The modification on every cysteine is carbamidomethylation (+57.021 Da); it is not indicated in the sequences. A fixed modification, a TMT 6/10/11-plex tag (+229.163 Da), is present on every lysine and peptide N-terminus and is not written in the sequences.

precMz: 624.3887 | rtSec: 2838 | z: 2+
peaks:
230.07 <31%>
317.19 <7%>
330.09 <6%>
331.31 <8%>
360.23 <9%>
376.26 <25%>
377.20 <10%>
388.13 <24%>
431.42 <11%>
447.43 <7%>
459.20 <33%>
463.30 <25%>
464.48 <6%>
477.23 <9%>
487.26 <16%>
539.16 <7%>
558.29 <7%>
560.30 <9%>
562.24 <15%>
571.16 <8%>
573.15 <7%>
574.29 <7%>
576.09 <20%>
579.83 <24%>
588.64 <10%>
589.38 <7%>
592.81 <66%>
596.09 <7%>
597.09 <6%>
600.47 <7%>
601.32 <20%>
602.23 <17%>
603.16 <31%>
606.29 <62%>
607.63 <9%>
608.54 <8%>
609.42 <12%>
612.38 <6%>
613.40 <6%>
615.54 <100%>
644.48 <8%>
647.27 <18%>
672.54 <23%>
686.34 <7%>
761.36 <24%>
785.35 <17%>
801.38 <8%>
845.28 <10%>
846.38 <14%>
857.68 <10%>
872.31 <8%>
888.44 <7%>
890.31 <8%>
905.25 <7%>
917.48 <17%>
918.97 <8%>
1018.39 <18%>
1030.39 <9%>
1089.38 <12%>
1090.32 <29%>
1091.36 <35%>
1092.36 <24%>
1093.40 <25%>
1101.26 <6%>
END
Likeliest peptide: TGVNAISK (confident)
Modifications: only the fixed ones | Molecular formula: C49[13C]8H100N12[15N]2O16 | Error: -1.8 ppm | Matched intensity: 36% | Backbone bonds with an ion: 7 of 7 | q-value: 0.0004 | Neutral mass: 1246.763 Da | Termini: one end was not made by the enzyme | Stretches of unproven order: none
Peaks accounted for:
331.31: b1
360.23: a2
376.26: y1
388.13: b2
459.20: a3
463.30: y2
464.48: y2 13C
487.26: b3
558.29: y3-H2O
576.09: y3
601.32: b4
615.54: parent-H2O++
647.27: y4
761.36: y5
785.35: b6
872.31: b7
917.48: y7

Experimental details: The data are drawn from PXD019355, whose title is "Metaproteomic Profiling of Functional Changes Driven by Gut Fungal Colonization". Sample species: Mus musculus. Experimental condition: material: jejunal tissue. The peptides come from proteins digested with trypsin. Run on Orbitrap Fusion Lumos, fragmented with CID. Low-resolution MS/MS; allow 0.5 m/z on fragment masses.